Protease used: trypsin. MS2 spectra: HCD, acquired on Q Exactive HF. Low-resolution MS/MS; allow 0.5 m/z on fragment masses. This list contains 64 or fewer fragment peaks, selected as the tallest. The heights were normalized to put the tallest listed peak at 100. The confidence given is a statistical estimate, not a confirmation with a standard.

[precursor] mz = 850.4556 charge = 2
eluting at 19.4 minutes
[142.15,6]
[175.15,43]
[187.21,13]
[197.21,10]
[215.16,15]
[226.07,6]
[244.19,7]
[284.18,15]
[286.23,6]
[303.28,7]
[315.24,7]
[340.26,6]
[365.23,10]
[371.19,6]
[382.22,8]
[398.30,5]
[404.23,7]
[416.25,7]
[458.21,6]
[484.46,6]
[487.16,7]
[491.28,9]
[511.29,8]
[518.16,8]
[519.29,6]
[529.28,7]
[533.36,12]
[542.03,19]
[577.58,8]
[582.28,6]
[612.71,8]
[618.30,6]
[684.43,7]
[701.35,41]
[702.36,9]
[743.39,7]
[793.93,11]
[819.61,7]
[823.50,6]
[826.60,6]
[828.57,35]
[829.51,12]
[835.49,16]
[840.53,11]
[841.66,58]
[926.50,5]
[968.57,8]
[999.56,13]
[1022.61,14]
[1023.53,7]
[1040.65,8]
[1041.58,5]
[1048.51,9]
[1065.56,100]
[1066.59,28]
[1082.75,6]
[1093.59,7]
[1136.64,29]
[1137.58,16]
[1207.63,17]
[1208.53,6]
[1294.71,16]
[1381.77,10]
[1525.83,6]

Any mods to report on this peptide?
None to report.

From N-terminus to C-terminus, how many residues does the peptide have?
A total of 16 residues.

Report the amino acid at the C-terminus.
R, arginine.

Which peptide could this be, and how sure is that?
LTSSSAAPQRPISTQR (confident)

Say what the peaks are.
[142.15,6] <n/a>
[175.15,43] <y1>
[187.21,13] <a2>
[197.21,10] <b2-H2O>
[215.16,15] <b2>
[226.07,6] <n/a>
[244.19,7] <n/a>
[284.18,15] <b3-H2O>
[286.23,6] <y2-NH3>
[303.28,7] <y2>
[315.24,7] <n/a>
[340.26,6] <n/a>
[365.23,10] <n/a>
[371.19,6] <b4-H2O>
[382.22,8] <n/a>
[398.30,5] <n/a>
[404.23,7] <y3>
[416.25,7] <n/a>
[458.21,6] <b5-H2O>
[484.46,6] <y8-H2O²⁺>
[487.16,7] <n/a>
[491.28,9] <y4>
[511.29,8] <n/a>
[518.16,8] <n/a>
[519.29,6] <n/a>
[529.28,7] <b6-H2O>
[533.36,12] <n/a>
[542.03,19] <y9²⁺>
[577.58,8] <y10²⁺>
[582.28,6] <n/a>
[612.71,8] <n/a>
[618.30,6] <b7>
[684.43,7] <y6-NH3>
[701.35,41] <y6>
[702.36,9] <y6 13C>
[743.39,7] <y14²⁺>
[793.93,11] <y15²⁺>
[819.61,7] <n/a>
[823.50,6] <n/a>
[826.60,6] <b9-NH3>
[828.57,35] <n/a>
[829.51,12] <n/a>
[835.49,16] <n/a>
[840.53,11] <y7-NH3>
[841.66,58] <precursor-H2O²⁺>
[926.50,5] <n/a>
[968.57,8] <y8-NH3>
[999.56,13] <b10>
[1022.61,14] <n/a>
[1023.53,7] <n/a>
[1040.65,8] <n/a>
[1041.58,5] <n/a>
[1048.51,9] <n/a>
[1065.56,100] <y9-NH3>
[1066.59,28] <y9-NH3 13C>
[1082.75,6] <y9>
[1093.59,7] <n/a>
[1136.64,29] <y10-NH3>
[1137.58,16] <y10-NH3 13C>
[1207.63,17] <y11-NH3>
[1208.53,6] <y11-NH3 13C>
[1294.71,16] <y12-NH3>
[1381.77,10] <y13-NH3>
[1525.83,6] <b15>

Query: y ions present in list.
y1, y2, y3, y4, y6, y9, y10, y14 and y15.

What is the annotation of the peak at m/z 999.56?
Assignment for m/z 999.56: b10, i.e. the first 10 residues (LTSSSAAPQR), charge 1+.

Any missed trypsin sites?
No missed cleavages.

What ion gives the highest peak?
Ion: y9-NH3. m/z: 1065.56. Corresponds to the last 9 residues (PQRPISTQR), charge 1+ after loss of ammonia.